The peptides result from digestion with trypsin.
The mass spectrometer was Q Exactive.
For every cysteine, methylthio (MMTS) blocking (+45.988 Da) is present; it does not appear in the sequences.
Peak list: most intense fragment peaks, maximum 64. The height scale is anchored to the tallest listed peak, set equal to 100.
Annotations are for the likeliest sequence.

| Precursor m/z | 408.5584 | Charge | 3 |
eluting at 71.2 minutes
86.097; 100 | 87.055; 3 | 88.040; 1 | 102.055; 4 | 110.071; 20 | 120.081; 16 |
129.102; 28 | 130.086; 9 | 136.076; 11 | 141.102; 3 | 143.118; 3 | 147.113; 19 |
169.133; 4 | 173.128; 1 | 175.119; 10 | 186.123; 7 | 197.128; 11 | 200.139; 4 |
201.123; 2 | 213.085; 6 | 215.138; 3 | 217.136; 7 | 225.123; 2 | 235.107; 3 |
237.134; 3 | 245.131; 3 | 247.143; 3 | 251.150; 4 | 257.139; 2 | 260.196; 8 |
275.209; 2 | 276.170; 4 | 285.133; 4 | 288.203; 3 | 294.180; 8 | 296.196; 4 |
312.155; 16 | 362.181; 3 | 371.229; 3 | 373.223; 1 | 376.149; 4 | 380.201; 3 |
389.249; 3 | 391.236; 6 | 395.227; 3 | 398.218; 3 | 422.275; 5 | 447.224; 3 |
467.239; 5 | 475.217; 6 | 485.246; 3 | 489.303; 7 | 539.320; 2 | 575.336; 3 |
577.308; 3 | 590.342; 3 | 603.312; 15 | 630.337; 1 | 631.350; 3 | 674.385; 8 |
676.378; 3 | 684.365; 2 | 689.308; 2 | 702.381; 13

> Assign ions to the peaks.
86.097 = imm L/I | 129.102 = y(1)-H2O | 110.071 = imm H | 147.113 = y(1) | 120.081 = imm F | 130.086 = y(1)-NH3 | 467.239 = b(4)-H2O | 422.275 = y(3) | 285.133 = b(2) | 276.170 = int FK | 380.201 = b(3)-H2O | 485.246 = b(4) | 398.218 = b(3) | 201.123 = int LS | 275.209 = y(2) | 257.139 = a(2) | 689.308 = b(6) | 173.128 = int LS-CO

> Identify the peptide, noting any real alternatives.
HFLSM[+15.9949]GIFKK
Match probability: 99%

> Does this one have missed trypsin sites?
Uncut after K9; total 1.

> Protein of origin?
Uncharacterized peptidase YFR006W (YFR006W, P43590), residues 380 to 389.

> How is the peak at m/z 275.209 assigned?
m/z 275.209 = y(2); the last 2 residues (KK), charge 1+.

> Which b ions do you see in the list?
b2, b3, b4 and b6.